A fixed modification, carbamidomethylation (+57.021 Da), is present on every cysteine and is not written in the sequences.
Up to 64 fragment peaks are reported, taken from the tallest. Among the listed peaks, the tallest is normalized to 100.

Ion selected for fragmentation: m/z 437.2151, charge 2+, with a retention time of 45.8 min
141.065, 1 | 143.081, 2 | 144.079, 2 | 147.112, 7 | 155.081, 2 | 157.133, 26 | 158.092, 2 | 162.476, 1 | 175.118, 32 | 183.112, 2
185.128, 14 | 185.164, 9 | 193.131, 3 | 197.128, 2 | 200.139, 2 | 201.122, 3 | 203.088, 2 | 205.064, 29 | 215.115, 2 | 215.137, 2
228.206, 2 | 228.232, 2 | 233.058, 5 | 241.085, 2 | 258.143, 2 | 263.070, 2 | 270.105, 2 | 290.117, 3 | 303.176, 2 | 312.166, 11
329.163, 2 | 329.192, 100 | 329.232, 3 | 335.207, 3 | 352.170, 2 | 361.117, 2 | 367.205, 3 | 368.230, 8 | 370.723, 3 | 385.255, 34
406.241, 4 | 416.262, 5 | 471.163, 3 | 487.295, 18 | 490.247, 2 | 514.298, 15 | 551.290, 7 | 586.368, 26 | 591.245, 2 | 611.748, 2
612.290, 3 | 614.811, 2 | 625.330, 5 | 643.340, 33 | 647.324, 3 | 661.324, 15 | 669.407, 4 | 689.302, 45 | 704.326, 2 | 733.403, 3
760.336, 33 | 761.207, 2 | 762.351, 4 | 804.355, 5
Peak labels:
| m/z | ion |
|---|---|
| 175.118 | y1 +R |
| 329.192 | y3 +PG |
| 689.302 | y7 |
| 760.336 | y8 +A |
| 185.128 | b2 +IA |
| 158.092 | y1-NH3 |
| 215.115 | y2-NH3 |
| 312.166 | y3-NH3 |
| 157.133 | a2 |
| 155.081 | int PG |
| 270.105 | int DPG |
| 361.117 | int GGMD |
Call: IAGGMDPGR
Estimated confidence: 90%
Mods: none | Chemical formula: C35H60N12O12S | Theoretical neutral mass: 872.4174 Da | Precursor mass error: -2.0 ppm | Share of listed intensity explained: 47% | Bond coverage: 4 of 8 | From protein: Lipoprotein (B9G79_13430, A0A1Z3NAK5) | Protein's organism: Bdellovibrio bacteriovorus | Precursor neutral mass: 872.416 Da

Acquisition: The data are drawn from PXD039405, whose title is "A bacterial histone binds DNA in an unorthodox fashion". Conditions of this sample: organism: Bdellovibrio bacteriovorus; material: cells; extract: whole cell extract; method: Q Exactive, HCD, 120 min gradient. Enzymatic digestion was performed using trypsin. Fragmentation by HCD.